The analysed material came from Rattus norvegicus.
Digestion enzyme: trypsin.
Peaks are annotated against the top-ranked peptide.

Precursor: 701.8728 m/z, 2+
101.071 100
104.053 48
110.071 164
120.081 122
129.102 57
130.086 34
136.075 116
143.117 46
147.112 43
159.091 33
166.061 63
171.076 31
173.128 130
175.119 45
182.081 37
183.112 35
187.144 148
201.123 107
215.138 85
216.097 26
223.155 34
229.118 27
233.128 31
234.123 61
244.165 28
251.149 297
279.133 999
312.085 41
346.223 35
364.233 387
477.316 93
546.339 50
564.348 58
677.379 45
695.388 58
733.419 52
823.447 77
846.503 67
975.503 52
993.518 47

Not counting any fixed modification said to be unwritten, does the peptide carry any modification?
None.

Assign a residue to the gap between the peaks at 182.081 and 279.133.
Difference 97.052, in line with proline (P) (residue mass 97.053).

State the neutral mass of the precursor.
It comes to 1401.731 Da, via (m/z − 1.00728) × 2.

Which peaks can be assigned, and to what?
279.133 [y2]; 364.233 [b3]; 251.149 [b2]; 110.071 [immonium H]; 187.144 [int TI-CO]; 173.128 [int IS-CO]; 136.075 [immonium Y]; 201.123 [int IS]; 101.071 [immonium Q]; 477.316 [b4]; 215.138 [int TI]; 823.447 [b7]; 564.348 [b5]; 695.388 [b6]; 546.339 [b5-H2O]; 104.053 [immonium M]; 993.518 [b9-H2O]; 677.379 [b6-H2O]; 182.081 [y1]; 346.223 [b3-H2O]; 183.112 [int IS-H2O]; 223.155 [a2]; 216.097 [int QS]

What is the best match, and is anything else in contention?
IHLISMQSTIPY
Conf.: 0.99

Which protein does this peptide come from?
Fibrinogen gamma chain (Fgg, P02680), residues 259 to 270.

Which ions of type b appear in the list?
b2, b3, b4, b5, b6 and b7.